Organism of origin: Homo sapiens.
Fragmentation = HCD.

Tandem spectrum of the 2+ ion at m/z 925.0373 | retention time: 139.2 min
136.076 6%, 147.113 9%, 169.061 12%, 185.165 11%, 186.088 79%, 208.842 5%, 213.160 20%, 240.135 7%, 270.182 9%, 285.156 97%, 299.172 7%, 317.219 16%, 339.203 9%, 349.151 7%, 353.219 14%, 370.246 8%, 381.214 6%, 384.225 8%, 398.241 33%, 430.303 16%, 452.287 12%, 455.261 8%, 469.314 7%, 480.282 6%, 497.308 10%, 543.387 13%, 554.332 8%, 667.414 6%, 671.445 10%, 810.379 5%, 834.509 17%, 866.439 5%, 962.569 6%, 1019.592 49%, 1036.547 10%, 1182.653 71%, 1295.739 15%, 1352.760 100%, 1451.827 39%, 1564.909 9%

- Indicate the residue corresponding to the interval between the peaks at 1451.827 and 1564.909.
  The match is leucine or isoleucine (L/I): gap 113.082, residue mass 113.084.

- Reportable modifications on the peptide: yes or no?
  None.

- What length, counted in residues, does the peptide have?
  Length: 17 residues.

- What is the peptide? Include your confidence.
  GQVLVGIYGQYQLLGIK (0.99)

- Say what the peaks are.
  1352.76 -> y12, 285.16 -> b3, 186.09 -> b2, 1182.65 -> y10, 1019.59 -> y9, 1451.83 -> y13, 398.24 -> b4, 213.16 -> int VL, 834.51 -> y7, 317.22 -> y3, 430.30 -> y4, 1295.74 -> y11, 543.39 -> y5, 169.06 -> b2-17, 185.17 -> int VL-28, 497.31 -> b5, 671.45 -> y6, 1564.91 -> y14, 270.18 -> int LVG, 147.11 -> y1, 370.25 -> a4, 554.33 -> b6, 469.31 -> a5, 349.15 -> int YGQ, 962.57 -> y8, 381.21 -> b4-17, 136.08 -> imm Y, 667.41 -> b7, 480.28 -> b5-17

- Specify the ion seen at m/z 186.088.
  The signal at m/z 186.088 corresponds to b2, namely the first 2 residues (GQ), charge 1+.

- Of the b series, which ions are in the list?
  b2, b3, b4, b5, b6 and b7.